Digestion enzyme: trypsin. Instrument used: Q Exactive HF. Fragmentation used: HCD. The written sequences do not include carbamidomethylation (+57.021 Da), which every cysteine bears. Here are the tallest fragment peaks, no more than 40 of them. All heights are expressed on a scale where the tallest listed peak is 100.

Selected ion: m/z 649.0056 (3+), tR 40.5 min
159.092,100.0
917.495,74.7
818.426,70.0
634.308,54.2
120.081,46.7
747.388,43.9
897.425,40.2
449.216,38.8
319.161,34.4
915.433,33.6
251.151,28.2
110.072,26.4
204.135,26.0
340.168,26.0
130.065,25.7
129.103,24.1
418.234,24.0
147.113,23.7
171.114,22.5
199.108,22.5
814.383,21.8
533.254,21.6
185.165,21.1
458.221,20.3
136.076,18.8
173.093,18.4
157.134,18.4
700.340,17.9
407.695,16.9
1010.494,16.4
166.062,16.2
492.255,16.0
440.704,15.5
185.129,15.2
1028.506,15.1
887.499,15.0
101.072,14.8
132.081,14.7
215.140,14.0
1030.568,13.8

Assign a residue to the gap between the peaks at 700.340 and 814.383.
The separation is 114.043, consistent with asparagine (N) at residue mass 114.043.

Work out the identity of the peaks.
y9 at 917.495; y8 at 818.426; y6 at 634.308; Imm-F at 120.081; y7 at 747.388; b8-H2O at 897.425; b8-H2O^2 at 449.216; y3 at 319.161; b8 at 915.433; b2 at 251.151; Imm-H at 110.072; y2 at 204.135; y1-H2O at 129.103; y4 at 418.234; y1 at 147.113; internal VA at 171.114; b7 at 814.383; y5 at 533.254; b8^2 at 458.221; internal AI-CO at 157.134; b6 at 700.340; b7^2 at 407.695; b9-H2O at 1010.494; internal AI at 185.129; b9 at 1028.506; internal TI at 215.140; y10 at 1030.568

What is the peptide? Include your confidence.
IHSTFNNTIVAITDVDGK
Chance of being right: 99%

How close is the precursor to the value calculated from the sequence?
From the calculated m/z, 649.0057, an error of -0.1 ppm follows.

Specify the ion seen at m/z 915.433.
m/z 915.433 is assigned as b8, that is, the first 8 residues (IHSTFNNT), charge 1+.